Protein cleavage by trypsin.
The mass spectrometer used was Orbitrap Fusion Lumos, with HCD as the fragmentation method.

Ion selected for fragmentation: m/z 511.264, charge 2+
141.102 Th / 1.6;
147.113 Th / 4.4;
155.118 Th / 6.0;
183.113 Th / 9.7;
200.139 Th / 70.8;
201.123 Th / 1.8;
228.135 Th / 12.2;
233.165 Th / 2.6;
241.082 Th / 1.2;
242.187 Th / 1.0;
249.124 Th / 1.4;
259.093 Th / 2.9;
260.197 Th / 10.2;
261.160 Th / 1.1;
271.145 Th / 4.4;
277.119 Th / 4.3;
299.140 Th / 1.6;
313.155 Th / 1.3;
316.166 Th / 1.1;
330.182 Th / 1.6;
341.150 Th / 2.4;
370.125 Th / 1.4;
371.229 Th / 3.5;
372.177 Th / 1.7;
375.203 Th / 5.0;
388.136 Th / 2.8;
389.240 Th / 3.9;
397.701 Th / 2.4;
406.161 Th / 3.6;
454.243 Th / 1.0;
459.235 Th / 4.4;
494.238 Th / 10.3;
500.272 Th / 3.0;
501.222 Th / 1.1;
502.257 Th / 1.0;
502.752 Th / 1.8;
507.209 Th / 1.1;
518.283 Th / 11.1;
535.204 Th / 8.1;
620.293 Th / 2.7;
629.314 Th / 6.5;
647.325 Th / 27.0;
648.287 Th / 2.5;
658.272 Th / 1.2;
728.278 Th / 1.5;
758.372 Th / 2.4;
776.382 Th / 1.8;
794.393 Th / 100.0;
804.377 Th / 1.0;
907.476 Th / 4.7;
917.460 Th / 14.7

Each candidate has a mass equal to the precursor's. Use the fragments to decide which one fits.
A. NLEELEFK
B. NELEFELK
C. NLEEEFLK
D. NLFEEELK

D

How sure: 99%
Marked peaks: [(147.113, "y1"), (200.139, "a2"), (228.135, "b2"), (233.165, "int LF-28"), (241.082, "int EE-18"), (242.187, "y2-18"), (249.124, "int FE-28"), (259.093, "int EE"), (260.197, "y2"), (261.160, "int LF"), (277.119, "int FE"), (370.125, "int EEE-18"), (371.229, "y3-18"), (372.177, "int EEL"), (375.203, "b3"), (388.136, "int EEE"), (389.240, "y3"), (397.701, "y6(2+)"), (406.161, "int FEE"), (454.243, "y7(2+)"), (500.272, "y4-18"), (501.222, "int EEEL"), (502.257, "precursor-18(2+)"), (502.752, "precursor-17(2+)"), (518.283, "y4"), (535.204, "int FEEE"), (629.314, "y5-18"), (647.325, "y5"), (776.382, "y6-18"), (794.393, "y6"), (907.476, "y7")]